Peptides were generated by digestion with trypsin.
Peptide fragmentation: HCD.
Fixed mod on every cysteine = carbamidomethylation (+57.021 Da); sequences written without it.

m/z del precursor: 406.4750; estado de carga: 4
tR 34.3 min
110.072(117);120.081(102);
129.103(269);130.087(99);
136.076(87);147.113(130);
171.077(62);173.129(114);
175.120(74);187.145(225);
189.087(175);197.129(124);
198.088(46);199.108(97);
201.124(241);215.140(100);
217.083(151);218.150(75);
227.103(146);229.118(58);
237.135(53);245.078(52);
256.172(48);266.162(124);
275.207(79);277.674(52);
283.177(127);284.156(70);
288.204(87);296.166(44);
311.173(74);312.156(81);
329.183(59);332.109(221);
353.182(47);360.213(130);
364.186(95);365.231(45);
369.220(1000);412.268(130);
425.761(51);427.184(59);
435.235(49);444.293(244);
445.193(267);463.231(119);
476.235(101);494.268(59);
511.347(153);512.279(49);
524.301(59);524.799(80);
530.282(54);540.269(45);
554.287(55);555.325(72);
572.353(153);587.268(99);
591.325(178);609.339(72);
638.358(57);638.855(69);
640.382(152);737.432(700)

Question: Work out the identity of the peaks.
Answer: y6++ (369.22); y6 (737.43); y1-H2O (129.10); b4 (445.19); b2 (201.12); TI-CO internal (187.15); SED internal (332.11); PEVHK internal (591.33); SE-CO internal (189.09); y5 (640.38); SE internal (217.08); PE internal (227.10); y1 (147.11); y3 (412.27); y6-H2O++ (360.21); TI-H2O internal (197.13); HK internal (266.16); PEVH internal (463.23); Imm-H (110.07); a2 (173.13); TI internal (215.14); y1-NH3 (130.09); PE-CO internal (199.11); b3-H2O (312.16); y9-NH3++ (524.80); y2 (275.21); LNT-H2O internal (311.17); y11-NH3++ (638.86); y9-H2O++ (524.30); LNT internal (329.18); b4-H2O (427.18); DL internal (229.12); y11-H2O++ (638.36); VH internal (237.14); ED internal (245.08); y7++ (425.76); y4++ (256.17); VHK internal (365.23); b5-H2O (540.27)

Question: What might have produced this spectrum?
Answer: LSEDLNTIPEVHKK
Estimated confidence: confident